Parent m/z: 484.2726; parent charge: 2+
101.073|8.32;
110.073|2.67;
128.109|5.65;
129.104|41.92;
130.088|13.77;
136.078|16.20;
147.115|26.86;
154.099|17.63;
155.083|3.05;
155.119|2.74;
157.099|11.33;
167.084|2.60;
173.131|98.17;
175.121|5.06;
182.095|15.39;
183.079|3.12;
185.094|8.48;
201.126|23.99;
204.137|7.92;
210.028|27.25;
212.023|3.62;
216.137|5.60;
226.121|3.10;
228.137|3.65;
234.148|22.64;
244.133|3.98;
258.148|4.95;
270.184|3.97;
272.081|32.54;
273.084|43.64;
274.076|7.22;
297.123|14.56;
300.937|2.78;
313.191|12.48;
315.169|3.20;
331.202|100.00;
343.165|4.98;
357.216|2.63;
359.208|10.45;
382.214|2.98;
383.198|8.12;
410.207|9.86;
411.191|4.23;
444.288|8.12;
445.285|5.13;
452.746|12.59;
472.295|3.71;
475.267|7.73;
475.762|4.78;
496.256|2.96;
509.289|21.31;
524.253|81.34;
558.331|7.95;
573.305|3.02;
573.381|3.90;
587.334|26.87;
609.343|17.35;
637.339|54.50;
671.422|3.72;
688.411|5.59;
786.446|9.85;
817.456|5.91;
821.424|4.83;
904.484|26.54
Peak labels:
mz,ion
147.115,y1 +K
234.148,y2 +S
331.202,y3 +P
444.288,y4 +I
558.331,y5 +N
671.422,y6 +I
297.123,b3 +QAD(-h2o)
410.207,b4 +I
524.253,b5 +N
637.339,b6 +I
821.424,b8 +PS
129.104,y1-H2O
130.088,y1-NH3
216.137,y2-H2O
313.191,y3-H2O
182.095,b2-H2O
183.079,b2-NH3
101.073,a1
382.214,a4
496.256,a5
609.343,a6
475.267,p-H2O^2
475.762,p-NH3^2
157.099,int(PS-CO)
167.084,int(PS-H2O)
185.094,int(PS)
228.137,int(IN)
Call: QAD(-h2o)INIPSK - 65%

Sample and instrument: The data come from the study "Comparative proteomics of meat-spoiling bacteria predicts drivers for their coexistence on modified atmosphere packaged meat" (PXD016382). Experimental condition: material: bacterial cells; medium: meat simulation medium; time: exponential growth phase. Enzyme used for proteolysis: trypsin. Instrument: Q Exactive HF-X (fragmentation by HCD).